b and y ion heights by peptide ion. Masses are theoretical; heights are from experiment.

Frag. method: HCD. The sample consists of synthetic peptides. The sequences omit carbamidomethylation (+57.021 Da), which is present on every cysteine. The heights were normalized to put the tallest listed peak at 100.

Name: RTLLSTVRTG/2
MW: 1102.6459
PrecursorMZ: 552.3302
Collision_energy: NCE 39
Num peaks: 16
177.087 67 y2
258.156 8 b2
333.188 12 y3
371.240 23 b3
432.257 14 y4
464.290 90 b8^2
484.324 45 b4
514.814 17 b9^2
533.304 16 y5
571.356 41 b5
620.336 75 y6
672.404 100 b6
733.420 76 y7
771.472 60 b7
846.504 85 y8
947.552 100 y9

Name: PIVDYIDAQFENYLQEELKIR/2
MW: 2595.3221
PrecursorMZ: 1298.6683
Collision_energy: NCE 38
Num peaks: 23
175.119 17 y1
211.144 97 b2
288.203 10 y2
310.213 30 b3
416.298 16 y3
425.239 100 b4
529.382 26 y4
588.303 31 b5
658.425 20 y5
701.387 5 b6
787.467 11 y6
816.414 9 b7
887.451 3 b8
915.526 12 y7
1015.509 2 b9
1028.610 16 y8
1191.673 13 y9
1305.716 20 y10
1434.759 17 y11
1581.827 27 y12
1709.886 9 y13
1780.923 13 y14
1895.950 13 y15

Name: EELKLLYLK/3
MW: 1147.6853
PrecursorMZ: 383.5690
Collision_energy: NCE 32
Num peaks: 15
147.113 100 y1
212.134 5 y3^2
259.092 5 b2
260.197 87 y2
268.676 1 y4^2
372.177 1 b3
389.265 10 y6^2
423.260 92 y3
445.807 4 y7^2
510.329 1 y8^2
536.344 38 y4
613.356 2 b5
649.428 38 y5
726.440 1 b6
777.523 8 y6

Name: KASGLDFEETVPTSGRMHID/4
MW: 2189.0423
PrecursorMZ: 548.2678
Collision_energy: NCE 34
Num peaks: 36
134.045 8 y1
200.139 3 b2
247.129 7 y2
258.118 1 y4^2
286.656 1 b6^2
287.171 2 b3
338.499 7 y9^3
344.193 4 b4
360.190 1 b7^2
384.188 17 y3
408.195 2 y7^2
424.711 1 b8^2
457.277 10 b5
458.719 5 y8^2
489.232 2 b9^2
507.245 100 y9^2
515.228 1 y4
556.779 7 y10^2
572.304 39 b6
589.290 1 b11^2
607.303 3 y11^2
616.293 1 y16^3
635.300 1 y17^3
664.311 6 y18^3
671.825 5 y12^2
688.341 1 b13^2
719.372 15 b7
728.351 3 y6
736.346 2 y13^2
815.383 7 y7
848.415 6 b8
916.431 7 y8
977.457 2 b9
1013.483 20 y9
1078.505 2 b10
1112.552 1 y10

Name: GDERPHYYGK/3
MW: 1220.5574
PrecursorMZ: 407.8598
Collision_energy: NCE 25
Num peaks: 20
147.113 21 y1
173.056 34 b2
204.134 39 y2
265.634 12 y4^2
334.164 8 y5^2
346.659 88 b6^2
367.198 50 y3
382.690 20 y6^2
428.191 58 b7^2
458.199 21 b4
460.741 38 y7^2
509.723 24 b8^2
525.262 100 y8^2
530.261 75 y4
538.233 57 b9^2
582.775 12 y9^2
667.320 9 y5
692.311 52 b6
764.373 9 y6
855.374 11 b7

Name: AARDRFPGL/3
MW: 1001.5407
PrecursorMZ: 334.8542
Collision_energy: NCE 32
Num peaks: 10
132.102 21 y1
143.081 5 b2
285.659 100 b5^2
299.183 4 b3
359.193 16 b6^2
407.720 12 b7^2
414.210 12 b4
436.230 30 b8^2
466.259 4 y8^2
570.311 4 b5

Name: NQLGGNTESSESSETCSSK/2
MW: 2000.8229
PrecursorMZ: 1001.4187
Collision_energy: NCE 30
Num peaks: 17
234.145 6 y2
243.109 100 b2
321.177 13 y3
356.193 38 b3
481.208 12 y4
582.255 21 y5
798.330 18 y7
880.368 9 y17^2
885.362 24 y8
1014.404 15 y9
1101.436 25 y10
1188.469 47 y11
1317.511 24 y12
1418.559 25 y13
1589.623 20 y15
1646.645 43 y16
1759.729 12 y17

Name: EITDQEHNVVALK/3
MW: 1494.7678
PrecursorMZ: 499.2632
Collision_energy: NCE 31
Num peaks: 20
147.113 41 y1
215.655 1 y4^2
243.134 7 b2
260.197 24 y2
265.189 1 y5^2
331.234 30 y3
390.740 15 y7^2
430.302 19 y4
455.261 9 y8^2
519.291 18 y9^2
529.371 6 y5
533.744 1 b9^2
576.804 75 y10^2
627.328 100 y11^2
643.414 15 y6
683.870 2 y12^2
780.473 15 y7
909.515 8 y8
1037.574 2 y9
1152.601 1 y10

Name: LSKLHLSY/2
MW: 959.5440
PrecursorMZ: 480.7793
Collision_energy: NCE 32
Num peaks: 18
182.081 67 y1
201.123 38 b2
269.113 85 y2
290.184 12 b5^2
329.218 7 b3
346.726 11 b6^2
380.721 12 y6^2
382.197 6 y3
390.242 24 b7^2
424.237 34 y7^2
442.302 12 b4
519.256 34 y4
579.361 100 b5
632.340 19 y5
692.445 18 b6
760.435 29 y6
779.477 5 b7
847.467 66 y7

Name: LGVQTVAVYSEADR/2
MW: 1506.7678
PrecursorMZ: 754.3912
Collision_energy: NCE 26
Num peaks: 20
171.113 3 b2
175.119 6 y1
270.181 7 b3
290.146 1 y2
361.183 4 y3
398.240 12 b4
490.226 4 y4
499.287 8 b5
577.258 16 y5
598.356 8 b6
619.804 6 y11^2
669.393 4 b7
740.321 43 y6
768.461 3 b8
839.389 35 y7
910.427 100 y8
1009.495 37 y9
1110.543 48 y10
1238.601 14 y11
1394.691 2 y13

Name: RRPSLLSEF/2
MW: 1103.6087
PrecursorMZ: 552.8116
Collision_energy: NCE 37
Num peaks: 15
166.086 54 y1
249.151 8 b4^2
295.129 6 y2
305.693 19 b5^2
313.210 23 b2
362.235 37 b6^2
382.161 4 y3
405.751 38 b7^2
470.272 100 b8^2
495.245 3 y4
610.378 8 b5
723.462 9 b6
810.494 3 b7
939.537 4 b8
948.515 6 y8

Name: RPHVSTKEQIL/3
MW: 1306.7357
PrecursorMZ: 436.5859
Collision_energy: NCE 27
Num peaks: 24
132.102 40 y1
196.114 16 b3^2
245.186 11 y2
245.648 23 b4^2
254.161 100 b2
289.164 15 b5^2
339.688 2 b6^2
391.220 90 b3
403.735 5 b7^2
468.257 13 b8^2
490.288 11 b4
502.287 4 y4
527.798 30 y9^2
532.286 57 b9^2
576.325 1 y10^2
577.320 4 b5
588.828 38 b10^2
630.382 3 y5
678.368 7 b6
731.430 9 y6
806.463 3 b7
818.462 30 y7
917.530 5 y8
935.506 3 b8

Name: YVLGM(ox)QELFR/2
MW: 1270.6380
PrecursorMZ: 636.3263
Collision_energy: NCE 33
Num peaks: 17
175.119 17 y1
263.139 100 b2
322.187 21 y2
346.690 1 y5^2
376.223 4 b3
420.208 17 y6^2
433.245 2 b4
435.271 21 y3
448.718 5 y7^2
505.260 28 y8^2
554.795 2 y9^2
564.314 22 y4
692.373 35 y5
839.408 16 y6
896.429 96 y7
1009.514 92 y8
1108.582 6 y9

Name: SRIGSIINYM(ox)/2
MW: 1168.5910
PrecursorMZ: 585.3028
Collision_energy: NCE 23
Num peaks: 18
166.053 67 y1
244.140 7 b2
329.117 81 y2
357.224 4 b3
364.227 2 b7^2
414.246 3 b4
421.248 9 b8^2
443.159 48 y3
501.278 5 b5
502.780 12 b9^2
556.244 18 y4
614.362 37 b6
669.328 3 y5
727.446 88 b7
813.381 2 y7
841.489 100 b8
926.465 5 y8
1004.552 70 b9